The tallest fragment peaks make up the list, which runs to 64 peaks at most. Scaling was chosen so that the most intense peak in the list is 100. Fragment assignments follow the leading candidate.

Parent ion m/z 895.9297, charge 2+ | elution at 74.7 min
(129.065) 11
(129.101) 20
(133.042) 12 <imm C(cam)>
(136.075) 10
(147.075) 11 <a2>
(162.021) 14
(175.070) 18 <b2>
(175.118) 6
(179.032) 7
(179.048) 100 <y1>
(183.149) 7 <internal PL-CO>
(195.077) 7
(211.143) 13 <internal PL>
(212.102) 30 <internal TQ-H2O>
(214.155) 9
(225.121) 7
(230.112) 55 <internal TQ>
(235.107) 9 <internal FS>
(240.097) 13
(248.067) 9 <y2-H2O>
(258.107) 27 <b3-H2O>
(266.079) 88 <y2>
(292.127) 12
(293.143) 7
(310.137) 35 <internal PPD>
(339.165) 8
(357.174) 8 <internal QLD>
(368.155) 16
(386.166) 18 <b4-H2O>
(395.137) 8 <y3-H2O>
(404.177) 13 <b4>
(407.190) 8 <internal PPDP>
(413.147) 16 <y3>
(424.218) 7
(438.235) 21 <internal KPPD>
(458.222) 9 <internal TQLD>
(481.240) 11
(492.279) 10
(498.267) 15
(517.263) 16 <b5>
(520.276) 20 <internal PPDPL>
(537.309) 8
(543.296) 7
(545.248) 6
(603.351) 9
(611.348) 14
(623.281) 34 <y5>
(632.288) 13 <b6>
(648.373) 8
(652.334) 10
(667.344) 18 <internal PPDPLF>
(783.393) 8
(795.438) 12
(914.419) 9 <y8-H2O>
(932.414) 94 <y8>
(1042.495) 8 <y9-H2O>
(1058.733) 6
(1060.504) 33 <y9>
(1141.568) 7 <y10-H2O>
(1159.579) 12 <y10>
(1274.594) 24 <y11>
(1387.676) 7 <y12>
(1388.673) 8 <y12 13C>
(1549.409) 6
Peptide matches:
1. SSTQLDVKPPDPLFSC(cam) (confident, 99%)
Mass error: -6.0 ppm; Intensity explained: 74%; Backbone bonds with an ion: 10 of 15; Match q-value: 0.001; Protein: Uncharacterized protein (NITMOv2_4476, A0A0K2GIT2); Protein positions: 90-105; Neutral mass: 1789.845 Da; Termini: one end was not made by the enzyme

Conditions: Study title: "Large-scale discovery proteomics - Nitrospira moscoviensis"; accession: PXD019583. The analysed material came from Nitrospira moscoviensis. Sample details: run type: fraction series; strain: M-1; genome: NZ_CP011801.1; material: cells; medium: NOB mineral salts medium with nitrite; setting: membrane bioreactor, steady state; extract: soluble protein fraction, high pH reversed-phase fractionated; fraction: high pH fraction 4. Cleaved with trypsin. For these measurements the instrument was Q Exactive.